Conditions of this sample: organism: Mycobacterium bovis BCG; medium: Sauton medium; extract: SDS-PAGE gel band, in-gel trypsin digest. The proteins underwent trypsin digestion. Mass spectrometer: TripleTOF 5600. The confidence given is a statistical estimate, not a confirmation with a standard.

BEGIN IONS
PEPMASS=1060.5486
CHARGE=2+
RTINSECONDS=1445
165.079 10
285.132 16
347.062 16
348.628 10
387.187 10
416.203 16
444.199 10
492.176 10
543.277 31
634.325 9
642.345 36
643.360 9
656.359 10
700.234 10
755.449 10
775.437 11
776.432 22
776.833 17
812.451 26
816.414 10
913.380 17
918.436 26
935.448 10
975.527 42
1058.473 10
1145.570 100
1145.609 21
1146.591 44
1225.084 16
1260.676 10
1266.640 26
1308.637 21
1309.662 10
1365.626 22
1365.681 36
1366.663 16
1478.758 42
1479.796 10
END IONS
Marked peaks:
1145.570: y12
975.527: b10
1478.758: y15
642.345: b7
543.277: b6
812.451: b9
1308.637: y13
Peptide: TGADVVVLGYPGGGNFTATPAR
Reliability: low, 60%
Next best: none of these (low, 40%)
Precursor neutral mass: 2119.083 Da